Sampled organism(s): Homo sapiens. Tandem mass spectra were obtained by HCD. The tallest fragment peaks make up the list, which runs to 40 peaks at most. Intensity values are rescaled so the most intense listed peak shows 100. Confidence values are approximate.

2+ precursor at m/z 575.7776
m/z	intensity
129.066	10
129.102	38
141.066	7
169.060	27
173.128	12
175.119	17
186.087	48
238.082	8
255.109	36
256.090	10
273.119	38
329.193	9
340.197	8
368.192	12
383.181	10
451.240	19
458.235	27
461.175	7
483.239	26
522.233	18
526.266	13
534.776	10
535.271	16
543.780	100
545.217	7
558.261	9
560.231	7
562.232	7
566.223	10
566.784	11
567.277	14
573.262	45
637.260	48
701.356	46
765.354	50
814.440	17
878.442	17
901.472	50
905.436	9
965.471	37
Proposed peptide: GQSLKDEM(ox)AR
Certainty: 0.99
Other contenders: none close
Chemical formula: C45H79N15O18S; Monoisotopic mass: 1149.5448 Da; Source protein: Glial fibrillary acidic protein (GFAP, P14136); Order not fixed by the main ion series: G1-Q2, E7-A9
Annotation:
mz,ion
175.12,y1
522.23,y4
637.26,y5
765.35,y6
383.18,y6^2
878.44,y7
965.47,y8
483.24,y8^2
186.09,b2
273.12,b3
329.19,y3-CH4SO
458.24,y4-CH4SO
573.26,y5-CH4SO
701.36,y6-CH4SO
814.44,y7-CH4SO
901.47,y8-CH4SO
451.24,y8-CH4SO^2
169.06,b2-NH3
255.11,b3-H2O
256.09,b3-NH3
368.19,b4-H2O
543.78,precursor-CH4SO^2